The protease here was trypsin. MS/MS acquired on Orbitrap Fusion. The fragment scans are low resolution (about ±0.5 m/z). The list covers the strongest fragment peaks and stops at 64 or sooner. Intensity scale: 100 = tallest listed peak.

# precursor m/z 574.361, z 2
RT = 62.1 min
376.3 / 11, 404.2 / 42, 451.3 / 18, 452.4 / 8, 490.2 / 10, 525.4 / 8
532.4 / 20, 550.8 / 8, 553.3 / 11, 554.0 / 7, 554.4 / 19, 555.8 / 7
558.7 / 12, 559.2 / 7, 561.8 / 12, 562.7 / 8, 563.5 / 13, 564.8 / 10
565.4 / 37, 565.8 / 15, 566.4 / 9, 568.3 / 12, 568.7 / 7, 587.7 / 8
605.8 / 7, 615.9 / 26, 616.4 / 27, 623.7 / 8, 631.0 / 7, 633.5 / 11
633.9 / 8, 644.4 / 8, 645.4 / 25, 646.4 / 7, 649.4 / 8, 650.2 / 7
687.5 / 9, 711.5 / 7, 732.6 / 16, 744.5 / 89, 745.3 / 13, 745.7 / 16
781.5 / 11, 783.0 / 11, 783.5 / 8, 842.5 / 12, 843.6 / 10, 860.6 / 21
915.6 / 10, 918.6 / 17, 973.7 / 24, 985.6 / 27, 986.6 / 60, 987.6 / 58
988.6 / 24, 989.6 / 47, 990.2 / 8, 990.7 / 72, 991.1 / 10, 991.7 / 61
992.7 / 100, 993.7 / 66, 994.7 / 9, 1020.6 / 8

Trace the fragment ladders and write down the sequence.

Converting the precursor at m/z 574.361 (2+) to neutral mass gives 1146.707 Da.

y series, C-terminal residue first, counted from water plus a proton (19.018):
y ion 616.4: +597.4 = a gap that this step does not resolve
y ion 687.5: +71.1 = A
y ion 744.5: +57.0 = G
How far from the last y ion to MH+? 403.2 = V with the terminal +304.21

b ladder as read from the N-terminus, with a proton (1.007) as the base:
b1 404.2: +403.2 = V with the terminal +304.21
b ion 532.4: +128.2 = tentatively Q, or A + G, order unknown
b ion 645.4: +113.0 = L/I
b ion 732.6: +87.2 = S
b ion 860.6: +128.0 = Q
b ion 973.7: +113.1 = L/I
What remains between the final b ion and the whole peptide (MH+, less water)? 156.0 = R

The matched peptide reads [+304.2071]-VGALSQLR and has a calculated mass of 1146.705 Da. Caveat: nothing in these steps tells L from I.

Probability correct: 0.99
Peak labels: 616.4 y5, 687.5 y6 +A, 744.5 y7 +G, 404.2 b1 +[+304.2071]-V, 532.4 b3 +GA, 645.4 b4 +L, 732.6 b5 +S, 860.6 b6 +Q, 973.7 b7 +L, 842.5 b6-H2O, 376.3 a1, 565.4 prec-H2O(2+), 646.4 b4 isotope, 745.3 y7 isotope